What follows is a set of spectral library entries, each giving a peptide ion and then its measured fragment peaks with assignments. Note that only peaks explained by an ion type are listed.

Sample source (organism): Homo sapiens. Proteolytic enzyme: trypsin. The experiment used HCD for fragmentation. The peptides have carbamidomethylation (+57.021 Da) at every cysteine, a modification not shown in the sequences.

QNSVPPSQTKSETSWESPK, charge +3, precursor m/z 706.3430
129.102	4	y1-H2O
217.082	1	int(SE)
225.097	3	b2-H2O
226.081	3	b2-NH3
226.154	1	y2-H2O
243.108	5	b2
244.165	10	y2
312.130	7	b3-H2O
313.112	5	b3-NH3
330.139	5	b3
331.197	5	y3
411.198	10	b4-H2O
639.343	4	int(PPSQTK)
700.338	16	parent-H2O 3+
796.382	11	y14 2+
834.400	4	y7
835.900	6	y15-H2O 2+
844.907	100	y15 2+
894.449	2	y16 2+
937.964	5	y17 2+
945.418	1	y8-H2O
963.430	1	y8
1050.467	8	y9
1178.575	1	y10
1279.635	1	y11
1591.780	1	y14
Estimated probability: 0.99

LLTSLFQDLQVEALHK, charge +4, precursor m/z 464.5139
101.072	6	imm(Q)
102.056	4	imm(E)
110.072	14	imm(H)
120.082	100	imm(F)
129.103	7	y1-H2O
130.087	5	y1-NH3
147.113	7	y1
199.181	15	a2
227.176	10	b2
266.164	3	y2-H2O
284.159	4	int(LTS-H2O)
284.176	12	y2
302.172	5	int(LTS)
357.178	7	int(QDL)
397.245	10	b4-H2O
403.731	4	y7-H2O 2+
404.225	5	y7-NH3 2+
415.256	6	b4
468.295	9	y4
510.332	4	b5-H2O
579.328	4	y5-H2O
581.815	2	y10-H2O 2+
582.313	8	y10-NH3 2+
597.337	14	y5
696.407	13	y6
807.441	6	y7-NH3
824.465	6	y7
Estimated probability: 0.99